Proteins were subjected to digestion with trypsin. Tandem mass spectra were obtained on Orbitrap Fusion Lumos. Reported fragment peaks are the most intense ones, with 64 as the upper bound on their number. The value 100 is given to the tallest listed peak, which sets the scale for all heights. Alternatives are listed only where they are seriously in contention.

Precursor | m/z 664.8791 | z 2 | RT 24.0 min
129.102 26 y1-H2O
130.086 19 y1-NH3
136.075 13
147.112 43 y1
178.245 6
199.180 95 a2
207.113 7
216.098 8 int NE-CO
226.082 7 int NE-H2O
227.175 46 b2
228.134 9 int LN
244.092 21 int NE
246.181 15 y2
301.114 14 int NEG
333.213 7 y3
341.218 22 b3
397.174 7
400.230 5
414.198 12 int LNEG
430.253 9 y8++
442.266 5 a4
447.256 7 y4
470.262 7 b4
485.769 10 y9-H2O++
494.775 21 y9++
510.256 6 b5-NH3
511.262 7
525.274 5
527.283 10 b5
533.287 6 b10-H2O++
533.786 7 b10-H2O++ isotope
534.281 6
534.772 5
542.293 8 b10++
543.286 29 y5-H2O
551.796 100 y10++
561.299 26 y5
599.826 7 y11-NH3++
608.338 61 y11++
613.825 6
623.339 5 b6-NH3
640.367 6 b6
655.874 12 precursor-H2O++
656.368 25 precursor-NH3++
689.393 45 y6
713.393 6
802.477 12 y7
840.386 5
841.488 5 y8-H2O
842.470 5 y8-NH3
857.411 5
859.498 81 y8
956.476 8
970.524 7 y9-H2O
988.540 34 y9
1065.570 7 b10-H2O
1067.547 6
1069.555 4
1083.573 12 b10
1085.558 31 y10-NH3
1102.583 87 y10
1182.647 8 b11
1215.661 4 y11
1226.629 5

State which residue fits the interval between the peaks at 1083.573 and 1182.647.
Measured gap 99.074 versus residue mass 99.068: a match to valine (V).

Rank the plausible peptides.
LLNEGIKNNSVK [0.99]

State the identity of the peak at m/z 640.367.
m/z 640.367 represents b6, namely the first 6 residues (LLNEGI), charge 1+.

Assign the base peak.
Ion: y10++. m/z: 551.796. Corresponds to the last 10 residues (NEGIKNNSVK), charge 2+.